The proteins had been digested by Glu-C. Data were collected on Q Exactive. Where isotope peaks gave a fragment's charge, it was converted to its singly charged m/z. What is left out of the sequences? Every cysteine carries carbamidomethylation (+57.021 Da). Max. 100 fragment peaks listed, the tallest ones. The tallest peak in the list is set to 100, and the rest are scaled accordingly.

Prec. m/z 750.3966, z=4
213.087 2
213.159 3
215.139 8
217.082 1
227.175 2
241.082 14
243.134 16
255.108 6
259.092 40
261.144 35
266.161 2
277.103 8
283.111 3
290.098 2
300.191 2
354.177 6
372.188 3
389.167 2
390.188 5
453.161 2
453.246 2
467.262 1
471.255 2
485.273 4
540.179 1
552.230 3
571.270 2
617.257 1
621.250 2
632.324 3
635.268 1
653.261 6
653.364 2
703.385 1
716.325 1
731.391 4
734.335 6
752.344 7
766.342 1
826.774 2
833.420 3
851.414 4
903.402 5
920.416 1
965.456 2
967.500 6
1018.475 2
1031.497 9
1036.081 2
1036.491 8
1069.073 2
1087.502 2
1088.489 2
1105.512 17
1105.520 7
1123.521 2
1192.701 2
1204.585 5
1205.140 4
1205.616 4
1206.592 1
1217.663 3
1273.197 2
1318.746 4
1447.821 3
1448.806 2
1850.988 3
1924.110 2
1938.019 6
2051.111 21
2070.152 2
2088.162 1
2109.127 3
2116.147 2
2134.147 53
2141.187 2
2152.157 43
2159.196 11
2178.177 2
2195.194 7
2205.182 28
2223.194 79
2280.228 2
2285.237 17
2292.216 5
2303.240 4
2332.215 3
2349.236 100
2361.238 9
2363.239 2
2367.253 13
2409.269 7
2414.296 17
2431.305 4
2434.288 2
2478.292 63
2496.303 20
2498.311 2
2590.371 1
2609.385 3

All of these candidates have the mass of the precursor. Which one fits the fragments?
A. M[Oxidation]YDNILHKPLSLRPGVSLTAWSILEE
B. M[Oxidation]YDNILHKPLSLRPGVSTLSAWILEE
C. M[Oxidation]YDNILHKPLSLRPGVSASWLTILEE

The answer is A. b and y ion matches: 16 for A, 12 for B and 11 for C.

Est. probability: 99%
Peak identities:
LT internal: 215.139
IL internal: 227.175
LE internal: 243.134
y2-H2O: 259.092
HK internal: 266.161
y2: 277.103
a2: 283.111
VSL internal: 300.191
y3: 390.188
b4: 540.179
b5: 653.261
b6: 766.342
b7: 903.402
b8-CH4SO: 967.500
b8: 1031.497
b21 2+: 1205.140
b16: 1850.988
b17: 1938.019
b18: 2051.111
b19-CH4SO: 2088.162
b19-H2O: 2134.147
b19: 2152.157
b20-CH4SO: 2159.196
a20: 2195.194
b20-H2O: 2205.182
b20: 2223.194
b21: 2409.269
b22-H2O: 2478.292
b22: 2496.303
b23: 2609.385